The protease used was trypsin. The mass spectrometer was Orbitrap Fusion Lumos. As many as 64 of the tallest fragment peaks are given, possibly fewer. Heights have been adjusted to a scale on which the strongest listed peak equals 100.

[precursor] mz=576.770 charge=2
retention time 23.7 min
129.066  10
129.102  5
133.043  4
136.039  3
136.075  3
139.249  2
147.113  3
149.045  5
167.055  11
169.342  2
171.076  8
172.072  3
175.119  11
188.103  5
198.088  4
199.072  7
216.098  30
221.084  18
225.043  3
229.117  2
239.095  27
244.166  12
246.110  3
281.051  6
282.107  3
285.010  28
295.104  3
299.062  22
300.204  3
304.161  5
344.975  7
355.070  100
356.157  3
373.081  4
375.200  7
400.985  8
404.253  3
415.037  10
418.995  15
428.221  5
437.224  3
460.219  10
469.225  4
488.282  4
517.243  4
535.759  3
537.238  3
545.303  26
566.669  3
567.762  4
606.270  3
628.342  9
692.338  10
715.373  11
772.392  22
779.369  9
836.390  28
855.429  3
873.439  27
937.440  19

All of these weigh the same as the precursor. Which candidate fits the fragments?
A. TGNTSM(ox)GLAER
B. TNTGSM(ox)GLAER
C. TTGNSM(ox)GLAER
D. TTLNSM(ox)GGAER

TNTGSM(ox)GLAER, choice B. Count of matched b and y ions: 7 for A, 11 for B, 7 for C and 3 for D.

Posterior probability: 99%
Annotated peaks:
175.119	y1+
188.103	a2+
198.088	b2-H2O+
199.072	b2-NH3+
216.098	b2+
246.110	int(TGS)
304.161	y2+
356.157	b4-H2O+
375.200	y3+
437.224	y9-CH4SO++
460.219	y9-H2O++
469.225	y9++
488.282	y4+
517.243	y10-H2O++
545.303	y5+
567.762	precursor-H2O++
628.342	y6-CH4SO+
692.338	y6+
715.373	y7-CH4SO+
772.392	y8-CH4SO+
779.369	y7+
836.390	y8+
873.439	y9-CH4SO+
937.440	y9+